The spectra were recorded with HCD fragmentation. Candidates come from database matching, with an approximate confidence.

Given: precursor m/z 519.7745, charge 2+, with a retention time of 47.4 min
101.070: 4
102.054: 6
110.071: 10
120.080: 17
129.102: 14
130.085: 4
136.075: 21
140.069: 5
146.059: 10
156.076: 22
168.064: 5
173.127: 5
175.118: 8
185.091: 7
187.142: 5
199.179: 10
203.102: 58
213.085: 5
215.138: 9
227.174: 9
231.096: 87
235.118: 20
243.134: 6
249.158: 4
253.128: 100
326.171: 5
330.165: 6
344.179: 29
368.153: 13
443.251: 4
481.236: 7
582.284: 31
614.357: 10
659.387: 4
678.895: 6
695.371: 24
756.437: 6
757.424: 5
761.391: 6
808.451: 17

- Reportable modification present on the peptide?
  The answer is no.

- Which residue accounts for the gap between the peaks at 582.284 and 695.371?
  The gap is 113.087, which matches leucine or isoleucine (L/I), residue mass 113.084.

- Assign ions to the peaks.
  156.076,y1 +H
253.128,y2 +P
368.153,y3 +D
481.236,y4 +L
582.284,y5 +T
695.371,y6 +L
808.451,y7 +L
231.096,b2 +TE
344.179,b3 +L
235.118,y2-H2O
213.085,b2-H2O
326.171,b3-H2O
203.102,a2
187.142,LT-CO internal
199.179,LL-CO internal
215.138,LT internal
227.174,LL internal
243.134,EL internal
330.165,TLD internal
443.251,LTLD internal
102.054,imm(E)
110.071,imm(H)

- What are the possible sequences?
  {"TELLTLDPH": "very high, 99%"}

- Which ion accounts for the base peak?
  You are looking at y2 at m/z 253.128, which corresponds to the last 2 residues (PH), charge 1+.

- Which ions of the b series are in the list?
  b2 and b3.

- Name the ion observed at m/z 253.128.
  Peak at m/z 253.128, assigned y2: the last 2 residues (PH), charge 1+.

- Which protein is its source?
  Alkaline phosphatase, tissue-nonspecific isozyme (ALPL, P05186), residues 273 to 281.